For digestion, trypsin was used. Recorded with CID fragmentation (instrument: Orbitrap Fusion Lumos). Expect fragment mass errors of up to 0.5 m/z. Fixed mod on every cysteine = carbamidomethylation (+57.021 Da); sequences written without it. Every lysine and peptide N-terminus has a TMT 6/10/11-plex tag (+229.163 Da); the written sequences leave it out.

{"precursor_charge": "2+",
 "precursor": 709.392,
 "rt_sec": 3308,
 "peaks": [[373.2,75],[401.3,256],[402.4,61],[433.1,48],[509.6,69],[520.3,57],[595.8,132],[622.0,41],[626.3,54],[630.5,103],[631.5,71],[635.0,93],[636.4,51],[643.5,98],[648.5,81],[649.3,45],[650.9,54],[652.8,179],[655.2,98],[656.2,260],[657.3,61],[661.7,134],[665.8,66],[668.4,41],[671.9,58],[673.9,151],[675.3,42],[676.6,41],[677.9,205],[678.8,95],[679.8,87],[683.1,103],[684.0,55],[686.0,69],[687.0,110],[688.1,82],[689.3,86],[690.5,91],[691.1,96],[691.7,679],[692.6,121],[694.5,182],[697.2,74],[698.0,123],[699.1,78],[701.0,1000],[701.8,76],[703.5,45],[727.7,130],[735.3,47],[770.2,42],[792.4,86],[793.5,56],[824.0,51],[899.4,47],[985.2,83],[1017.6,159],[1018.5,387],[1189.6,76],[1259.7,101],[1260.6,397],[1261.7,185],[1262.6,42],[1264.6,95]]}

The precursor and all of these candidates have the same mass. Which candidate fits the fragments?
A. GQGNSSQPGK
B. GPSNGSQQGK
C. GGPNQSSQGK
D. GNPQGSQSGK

D

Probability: 99%
What each peak is: [(373.2, "a2"), (401.3, "b2"), (402.4, "b2 M+1"), (433.1, "y2"), (520.3, "y3"), (626.3, "b4"), (648.5, "y4"), (649.3, "y4 M+1"), (735.3, "y5"), (792.4, "y6"), (793.5, "y6 M+1"), (1017.6, "y8")]